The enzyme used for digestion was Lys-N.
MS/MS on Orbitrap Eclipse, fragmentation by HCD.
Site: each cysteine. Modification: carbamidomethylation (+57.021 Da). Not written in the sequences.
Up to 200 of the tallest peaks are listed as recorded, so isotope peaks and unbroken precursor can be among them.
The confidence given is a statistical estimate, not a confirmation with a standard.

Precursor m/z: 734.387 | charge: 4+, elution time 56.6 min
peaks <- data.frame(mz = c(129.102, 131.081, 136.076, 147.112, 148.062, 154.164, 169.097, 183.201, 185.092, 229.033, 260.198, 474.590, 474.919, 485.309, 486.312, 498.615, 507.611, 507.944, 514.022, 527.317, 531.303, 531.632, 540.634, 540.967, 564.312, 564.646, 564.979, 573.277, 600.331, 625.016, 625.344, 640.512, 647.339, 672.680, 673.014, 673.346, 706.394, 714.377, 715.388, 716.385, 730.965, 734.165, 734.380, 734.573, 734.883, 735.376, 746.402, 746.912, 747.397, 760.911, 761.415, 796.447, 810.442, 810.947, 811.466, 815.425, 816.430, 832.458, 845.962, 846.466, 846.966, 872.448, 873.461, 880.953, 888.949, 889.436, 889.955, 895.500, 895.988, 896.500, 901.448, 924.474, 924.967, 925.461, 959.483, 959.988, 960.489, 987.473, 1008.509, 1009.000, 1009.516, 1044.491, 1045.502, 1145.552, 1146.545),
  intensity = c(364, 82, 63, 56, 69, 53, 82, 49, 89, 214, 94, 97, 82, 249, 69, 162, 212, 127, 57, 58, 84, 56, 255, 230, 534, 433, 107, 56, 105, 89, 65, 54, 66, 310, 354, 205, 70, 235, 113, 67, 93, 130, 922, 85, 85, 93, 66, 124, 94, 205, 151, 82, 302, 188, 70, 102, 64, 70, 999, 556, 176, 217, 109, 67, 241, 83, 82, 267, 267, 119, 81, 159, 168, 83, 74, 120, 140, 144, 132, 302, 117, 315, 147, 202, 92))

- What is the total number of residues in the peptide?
  Length: 29 residues.

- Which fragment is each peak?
  845.96 = b16²⁺, 846.47 = b16²⁺+i, 564.31 = b16³⁺, 564.65 = b16³⁺+i, 129.10 = y1-H2O, 1044.49 = y11, 810.44 = b15²⁺, 895.50 = b17²⁺, 540.63 = b15³⁺, 485.31 = y5, 714.38 = y7, 540.97 = b15³⁺+i, 872.45 = y9, 507.61 = b14³⁺, 760.91 = b14²⁺, 1145.55 = y12, 810.95 = b15²⁺+i, 846.97 = b16²⁺+2i, 761.42 = b14²⁺+i, 1045.50 = y11+i, 987.47 = y10, 960.49 = y19-NH3²⁺+2i, 507.94 = b14³⁺+i, 959.99 = y19-NH3²⁺+i, 564.98 = b16³⁺+2i, 600.33 = y6, 815.43 = y8, 474.59 = b13³⁺, 260.20 = y2, 796.45 = b8-H2O, 169.10 = b2-NH3, 959.48 = y19-NH3²⁺, 486.31 = y5+i, 816.43 = y8+i, 527.32 = b5, 147.11 = y1, 573.28 = y12²⁺

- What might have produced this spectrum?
  #1 KGIIDSTVGEHRQVVAVTGDGTNDGPALK (0.99)

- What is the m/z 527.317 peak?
  m/z 527.317 corresponds to b5, i.e. the first 5 residues (KGIID), charge 1+.